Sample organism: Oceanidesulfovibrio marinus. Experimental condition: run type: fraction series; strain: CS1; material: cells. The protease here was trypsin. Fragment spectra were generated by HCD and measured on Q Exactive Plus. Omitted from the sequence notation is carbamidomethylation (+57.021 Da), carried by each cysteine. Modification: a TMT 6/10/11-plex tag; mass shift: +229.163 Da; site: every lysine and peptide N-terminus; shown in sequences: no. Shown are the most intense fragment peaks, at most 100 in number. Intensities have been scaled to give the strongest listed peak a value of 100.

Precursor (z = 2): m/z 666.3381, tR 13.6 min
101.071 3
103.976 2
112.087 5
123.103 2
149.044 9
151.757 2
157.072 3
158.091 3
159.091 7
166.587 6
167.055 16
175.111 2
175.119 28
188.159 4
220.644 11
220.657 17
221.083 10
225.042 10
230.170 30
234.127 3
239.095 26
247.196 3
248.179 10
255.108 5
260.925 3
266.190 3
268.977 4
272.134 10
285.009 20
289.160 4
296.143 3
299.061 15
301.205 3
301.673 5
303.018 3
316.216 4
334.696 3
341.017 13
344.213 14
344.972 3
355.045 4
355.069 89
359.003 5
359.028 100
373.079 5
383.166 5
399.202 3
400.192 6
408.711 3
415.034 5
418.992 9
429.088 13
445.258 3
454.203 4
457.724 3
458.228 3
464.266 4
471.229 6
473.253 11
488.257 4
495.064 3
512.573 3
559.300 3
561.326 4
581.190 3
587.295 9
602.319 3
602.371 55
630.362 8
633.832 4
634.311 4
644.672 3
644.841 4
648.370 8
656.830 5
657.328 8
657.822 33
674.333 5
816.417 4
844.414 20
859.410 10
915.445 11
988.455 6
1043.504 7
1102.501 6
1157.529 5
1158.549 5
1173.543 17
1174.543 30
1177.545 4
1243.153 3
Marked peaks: y1 +R = 175.12 | y2 +N = 289.16 | y4 +AQ = 488.26 | y5 +W = 674.33 | y7 +NA = 859.41 | y8 +E = 988.46 | b1 +N = 344.21 | b2 +E = 473.25 | b3 +N = 587.30 | b5 +AW = 844.41 | b6 +A = 915.45 | b7 +Q = 1043.50 | y1-17 = 158.09 | y2-17 = 272.13 | y3-17 = 400.19 | y4-17 = 471.23 | a1 = 316.22 | a2 = 445.26 | a3 = 559.30 | a5 = 816.42 | prec-18^2 = 657.33 | prec-17^2 = 657.82 | immonium Q = 101.07 | immonium R-17 = 112.09 | immonium W = 159.09 | cleaved tag = 230.17
Candidates:
1) NENAWAQNR - firm, 99%
PTMs: only the fixed ones | Elemental formula: C53[13C]4H87N18[15N]O18 | Calculated mass: 1330.6581 Da | Explained intensity: 28% | Backbone bonds with an ion: 8 of 8 | Organism: Oceanidesulfovibrio marinus | Precursor neutral mass: 1330.662 Da | Order not shown by the fragments: none